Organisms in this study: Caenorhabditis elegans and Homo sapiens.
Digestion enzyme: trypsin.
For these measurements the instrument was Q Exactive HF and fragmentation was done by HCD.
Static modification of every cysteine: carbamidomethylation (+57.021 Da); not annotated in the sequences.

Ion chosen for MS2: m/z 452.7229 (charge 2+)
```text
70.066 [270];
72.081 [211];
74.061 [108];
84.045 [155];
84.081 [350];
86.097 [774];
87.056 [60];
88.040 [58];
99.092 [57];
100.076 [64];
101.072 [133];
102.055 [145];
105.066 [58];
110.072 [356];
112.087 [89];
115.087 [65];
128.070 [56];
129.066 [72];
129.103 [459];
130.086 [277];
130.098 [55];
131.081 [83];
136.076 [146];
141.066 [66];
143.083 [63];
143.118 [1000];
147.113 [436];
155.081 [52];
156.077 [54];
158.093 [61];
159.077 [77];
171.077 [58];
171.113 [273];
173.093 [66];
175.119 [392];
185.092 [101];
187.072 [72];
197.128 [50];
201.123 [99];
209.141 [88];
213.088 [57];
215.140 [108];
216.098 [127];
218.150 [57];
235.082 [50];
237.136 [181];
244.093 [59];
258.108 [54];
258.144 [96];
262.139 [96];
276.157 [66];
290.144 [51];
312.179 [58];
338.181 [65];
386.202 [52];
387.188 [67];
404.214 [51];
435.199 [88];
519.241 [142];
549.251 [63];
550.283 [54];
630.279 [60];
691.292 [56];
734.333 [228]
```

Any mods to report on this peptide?
No, nothing to report.

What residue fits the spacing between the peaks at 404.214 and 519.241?
The residue matching the gap of 115.027 is aspartate (D), residue mass 115.027.

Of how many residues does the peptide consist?
8 amino acid residues.

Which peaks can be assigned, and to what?
147.113 (y1), 276.157 (y2), 404.214 (y3), 519.241 (y4), 734.333 (y6), 171.113 (b2), 258.144 (b3), 386.202 (b4), 129.103 (y1-H2O), 130.086 (y1-NH3), 387.188 (y3-NH3), 630.279 (y5-NH3), 143.118 (a2), 84.045 (immonium E-H2O), 84.081 (immonium K-NH3), 86.097 (immonium L/I), 88.040 (immonium D), 101.072 (immonium Q), 102.055 (immonium E)

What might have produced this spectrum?
GLSQDQEK
P(correct): 0.99

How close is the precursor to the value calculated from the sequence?
Computed m/z 452.7222, giving +1.6 ppm error.

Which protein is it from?
Zinc finger protein ZPR1 homolog (W03F9.1, O16999, Caenorhabditis elegans), residues 133 to 140.